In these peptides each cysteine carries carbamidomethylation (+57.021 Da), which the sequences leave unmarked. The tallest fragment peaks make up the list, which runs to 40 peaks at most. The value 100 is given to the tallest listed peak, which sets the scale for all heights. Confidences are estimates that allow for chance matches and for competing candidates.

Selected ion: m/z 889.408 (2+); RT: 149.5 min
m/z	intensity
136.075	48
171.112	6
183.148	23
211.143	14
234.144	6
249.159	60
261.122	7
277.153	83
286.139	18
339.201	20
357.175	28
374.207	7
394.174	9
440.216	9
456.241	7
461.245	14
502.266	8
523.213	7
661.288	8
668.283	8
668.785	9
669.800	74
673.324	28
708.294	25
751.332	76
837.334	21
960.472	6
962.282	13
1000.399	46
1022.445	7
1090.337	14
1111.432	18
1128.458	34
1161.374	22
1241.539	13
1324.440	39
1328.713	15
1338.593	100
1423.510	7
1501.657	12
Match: LYYPIQYEGQECSK (prob. 0.99)
Formula: C80H116N18O26S; Peptide ends: one end was not made by the enzyme
Peaks accounted for: 136.075 immonium Y | 183.148 PI-CO internal | 211.143 PI internal | 234.144 y2 | 249.159 a2 | 261.122 YP internal | 277.153 b2 | 339.201 PIQ internal | 374.207 YPI internal | 394.174 y3 | 440.216 b3 | 502.266 YPIQ internal | 523.213 y4 | 661.288 y11-NH3++ | 669.800 y11++ | 708.294 y6 | 751.332 y12++ | 837.334 y7 | 1000.399 y8 | 1111.432 y9-NH3 | 1128.458 y9 | 1241.539 y10 | 1338.593 y11 | 1501.657 y12

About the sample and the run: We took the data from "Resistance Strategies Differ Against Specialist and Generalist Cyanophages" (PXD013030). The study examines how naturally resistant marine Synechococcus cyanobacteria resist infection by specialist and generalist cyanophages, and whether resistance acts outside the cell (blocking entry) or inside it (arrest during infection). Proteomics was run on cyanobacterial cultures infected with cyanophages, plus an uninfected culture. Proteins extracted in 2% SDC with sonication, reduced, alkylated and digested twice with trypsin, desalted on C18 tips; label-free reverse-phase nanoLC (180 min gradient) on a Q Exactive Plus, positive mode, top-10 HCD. Recorded for this sample: organism: Synechococcus; treatment: cyanophage infection. Enzymatic digestion was performed using trypsin. Frag. method: HCD.